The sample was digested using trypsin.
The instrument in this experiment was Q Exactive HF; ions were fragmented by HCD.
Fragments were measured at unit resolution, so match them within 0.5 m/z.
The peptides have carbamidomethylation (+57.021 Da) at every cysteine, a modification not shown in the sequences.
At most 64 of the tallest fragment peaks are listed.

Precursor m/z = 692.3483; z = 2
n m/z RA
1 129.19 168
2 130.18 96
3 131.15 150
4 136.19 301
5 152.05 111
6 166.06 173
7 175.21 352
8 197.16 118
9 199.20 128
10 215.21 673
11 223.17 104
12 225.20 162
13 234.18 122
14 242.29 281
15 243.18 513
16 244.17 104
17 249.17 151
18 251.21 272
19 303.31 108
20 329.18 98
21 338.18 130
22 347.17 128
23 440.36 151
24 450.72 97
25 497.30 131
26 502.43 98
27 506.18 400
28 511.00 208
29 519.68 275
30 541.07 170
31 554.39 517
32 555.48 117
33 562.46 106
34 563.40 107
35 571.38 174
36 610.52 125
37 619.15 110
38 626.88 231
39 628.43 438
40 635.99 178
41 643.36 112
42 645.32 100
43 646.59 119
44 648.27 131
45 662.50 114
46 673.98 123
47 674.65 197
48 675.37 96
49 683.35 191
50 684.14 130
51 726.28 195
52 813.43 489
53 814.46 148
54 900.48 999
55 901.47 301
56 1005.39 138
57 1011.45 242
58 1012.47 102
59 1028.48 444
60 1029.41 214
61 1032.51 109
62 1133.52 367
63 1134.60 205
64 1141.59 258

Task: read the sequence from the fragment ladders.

A neutral mass of 1382.682 Da follows from the precursor at m/z 692.3483 with charge 2+.

Reading the y ions from the C-terminus, with water plus a proton (19.018) as the start:
y1 175.21: +156.19 = R
y2 303.31: +128.10 = K/Q
y3 440.36: +137.05 = H
y4 554.39: +114.03 = N
y6 726.28: +171.89 = a mass that would fit A + T, or D + G
y7 813.43: +87.15 = S
y8 900.48: +87.05 = S
y9 1028.48: +128.00 = K/Q
y10 1141.59: +113.11 = L/I
Intact peptide (MH+) less the final y ion: 242.10 = a mass that would fit E + L/I, or K/Q + N

b ions read from the N-terminal end; the starting point is a proton (1.007):
b2 243.18: +242.17 = a mass that would fit E + L/I, or K/Q + N
b ion 571.38: +328.20 = a gap, left open

Together the steps give <gap 242.17>L(K/Q)SS<gap 171.89>NH(K/Q)R, with each open stretch written as its mass. Mass does not tell L from I, so L stands for either.

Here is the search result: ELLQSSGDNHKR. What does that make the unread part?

242.17 Da is EL, whose residues add up to 242.127.
171.89 Da is GD, whose residues add up to 172.048.
Calculated mass 1382.690 Da; observed 1382.682 Da.

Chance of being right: 0.99
Peak identities:
- 175.21: y1
- 215.21: a2
- 225.20: b2-H2O
- 243.18: b2
- 303.31: y2
- 338.18: b3-H2O
- 440.36: y3
- 450.72: y8 2+
- 554.39: y4
- 555.48: y4 isotope
- 571.38: b5
- 683.35: precursor-H2O 2+
- 726.28: y6
- 813.43: y7
- 814.46: y7 isotope
- 900.48: y8
- 901.47: y8 isotope
- 1011.45: y9-NH3
- 1012.47: y9-NH3 isotope
- 1028.48: y9
- 1029.41: y9 isotope
- 1141.59: y10